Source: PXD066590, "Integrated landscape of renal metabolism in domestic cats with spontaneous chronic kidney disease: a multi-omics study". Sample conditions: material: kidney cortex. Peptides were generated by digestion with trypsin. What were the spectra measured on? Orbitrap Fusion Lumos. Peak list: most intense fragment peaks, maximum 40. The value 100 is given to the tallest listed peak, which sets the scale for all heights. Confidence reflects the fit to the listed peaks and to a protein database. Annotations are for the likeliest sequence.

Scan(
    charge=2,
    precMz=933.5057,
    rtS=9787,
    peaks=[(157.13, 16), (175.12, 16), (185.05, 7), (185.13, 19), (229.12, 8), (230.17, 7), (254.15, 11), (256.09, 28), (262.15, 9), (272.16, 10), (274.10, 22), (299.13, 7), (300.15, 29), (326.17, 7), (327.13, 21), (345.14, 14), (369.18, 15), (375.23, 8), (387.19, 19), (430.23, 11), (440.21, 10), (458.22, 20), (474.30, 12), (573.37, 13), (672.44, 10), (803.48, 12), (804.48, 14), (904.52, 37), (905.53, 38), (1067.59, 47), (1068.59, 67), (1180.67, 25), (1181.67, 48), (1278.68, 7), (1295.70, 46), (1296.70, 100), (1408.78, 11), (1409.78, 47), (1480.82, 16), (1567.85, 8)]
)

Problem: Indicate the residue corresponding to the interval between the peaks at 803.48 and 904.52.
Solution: They sit 101.04 apart, and that matches threonine (T) (residue mass 101.05).

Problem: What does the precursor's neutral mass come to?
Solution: 1864.997 Da [(m/z − 1.00728) × 2].

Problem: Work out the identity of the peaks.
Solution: y1+ = 175.12; y2+ = 262.15; y3+ = 375.23; y4+ = 474.30; y5+ = 573.37; y6+ = 672.44; y7+ = 803.48; y8+ = 904.52; y9+ = 1067.59; y10+ = 1180.67; y11+ = 1295.70; y12+ = 1408.78; b2+ = 185.13; b3+ = 300.15; b4+ = 387.19; b5+ = 458.22; y11-NH3+ = 1278.68; b4-H2O+ = 369.18; b5-H2O+ = 440.21; a2+ = 157.13; a3+ = 272.16; a5+ = 430.23; internal ID = 229.12; internal ADS-H2O = 256.09; internal ADS = 274.10; internal ADSA = 345.14; y8+ iso1 = 905.53

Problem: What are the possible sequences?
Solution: LADSAIDLYTMVVVLSR
Posterior probability: 99%
Other contenders: none